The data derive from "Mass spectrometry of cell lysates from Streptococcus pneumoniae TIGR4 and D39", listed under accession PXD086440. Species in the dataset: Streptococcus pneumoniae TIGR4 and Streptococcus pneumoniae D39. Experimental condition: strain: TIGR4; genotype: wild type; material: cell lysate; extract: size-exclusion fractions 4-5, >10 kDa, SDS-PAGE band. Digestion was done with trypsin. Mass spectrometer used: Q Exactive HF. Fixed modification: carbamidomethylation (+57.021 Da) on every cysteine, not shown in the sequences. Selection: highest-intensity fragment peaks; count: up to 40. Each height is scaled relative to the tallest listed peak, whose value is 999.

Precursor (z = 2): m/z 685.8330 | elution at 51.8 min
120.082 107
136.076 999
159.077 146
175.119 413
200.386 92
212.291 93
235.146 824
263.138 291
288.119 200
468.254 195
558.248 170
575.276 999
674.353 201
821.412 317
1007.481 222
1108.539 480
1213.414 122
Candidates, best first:
#1 YVTGEFVPTSDR, probability 0.99
Formula: C61H91N15O21 | Calculated monoisotopic mass: 1369.6514 Da | Error: +0.0 ppm | Share of listed intensity explained: 91% | Backbone bonds with an ion: 6 of 11 | Organism: Streptococcus pneumoniae
Ion assignments: 120.082 (F immonium), 136.076 (Y immonium), 159.077 (internal TG), 175.119 (y(1)), 235.146 (a(2)), 263.138 (b(2)), 288.119 (internal TGE), 558.248 (y(5)-NH3), 575.276 (y(5)), 674.353 (y(6)), 821.412 (y(7)), 1007.481 (y(9)), 1108.539 (y(10))